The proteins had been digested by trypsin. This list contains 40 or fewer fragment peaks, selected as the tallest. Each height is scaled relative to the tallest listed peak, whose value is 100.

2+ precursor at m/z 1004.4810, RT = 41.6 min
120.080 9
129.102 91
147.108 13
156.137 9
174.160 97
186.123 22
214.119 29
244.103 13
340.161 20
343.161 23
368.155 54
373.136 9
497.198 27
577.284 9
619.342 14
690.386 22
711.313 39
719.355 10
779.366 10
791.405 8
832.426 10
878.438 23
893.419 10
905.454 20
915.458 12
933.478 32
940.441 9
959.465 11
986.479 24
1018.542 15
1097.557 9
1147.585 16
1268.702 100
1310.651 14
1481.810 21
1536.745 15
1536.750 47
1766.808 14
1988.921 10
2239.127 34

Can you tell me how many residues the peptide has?
The peptide is 17 residues long.

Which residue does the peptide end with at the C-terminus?
K (lysine).

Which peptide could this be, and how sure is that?
VNEEPEYEINTIEEATK
Posterior probability: 0.90

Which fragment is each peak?
129.102,y1-H2O
186.123,a2
214.119,b2
343.161,b3
577.284,y5
905.454,y8
1018.542,y9
1147.585,y10
1310.651,y11
1536.745,y13

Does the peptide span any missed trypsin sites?
Missed sites: 0.

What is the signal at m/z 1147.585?
The peak at m/z 1147.585 belongs to y10, i.e. the last 10 residues (EINTIEEATK), charge 1+.

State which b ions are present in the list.
b2 and b3.

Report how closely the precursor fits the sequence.
Calc. m/z 1004.4733, error +7.7 ppm.